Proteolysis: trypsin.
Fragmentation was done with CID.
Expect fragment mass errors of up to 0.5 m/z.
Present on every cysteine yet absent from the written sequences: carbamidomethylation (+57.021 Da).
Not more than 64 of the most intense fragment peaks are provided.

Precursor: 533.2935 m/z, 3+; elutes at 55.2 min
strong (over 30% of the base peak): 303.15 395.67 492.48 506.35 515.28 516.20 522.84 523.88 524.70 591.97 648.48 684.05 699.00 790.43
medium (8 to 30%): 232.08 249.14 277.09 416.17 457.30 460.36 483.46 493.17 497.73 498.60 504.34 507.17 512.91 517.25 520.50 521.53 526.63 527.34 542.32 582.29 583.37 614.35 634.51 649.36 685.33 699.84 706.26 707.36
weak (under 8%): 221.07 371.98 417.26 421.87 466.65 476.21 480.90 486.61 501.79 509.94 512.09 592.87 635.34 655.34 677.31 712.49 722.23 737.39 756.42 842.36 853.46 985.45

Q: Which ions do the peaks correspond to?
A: {"y2": 232.08, "y3": 303.15, "y4": 416.17, "y5": 515.28, "y6": 614.35, "y7": 685.33, "y8": 756.42, "b8": 842.36, "b8 2+": 421.87, "b10 2+": 492.48, "b11 2+": 542.32, "b12 2+": 591.97, "b13 2+": 648.48, "b14 2+": 684.05, "prec-H2O 3+": 527.34, "y4 M+1": 417.26}

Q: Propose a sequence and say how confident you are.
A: {"RLDADDGVAAVVLAGR": "near certain, 99%"}

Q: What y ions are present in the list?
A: y2, y3, y4, y5, y6, y7 and y8.

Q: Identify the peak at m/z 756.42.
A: The signal at m/z 756.42 corresponds to y8, namely the last 8 residues (AAVVLAGR), charge 1+.

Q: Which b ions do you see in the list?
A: b8, b10, b11, b12, b13 and b14.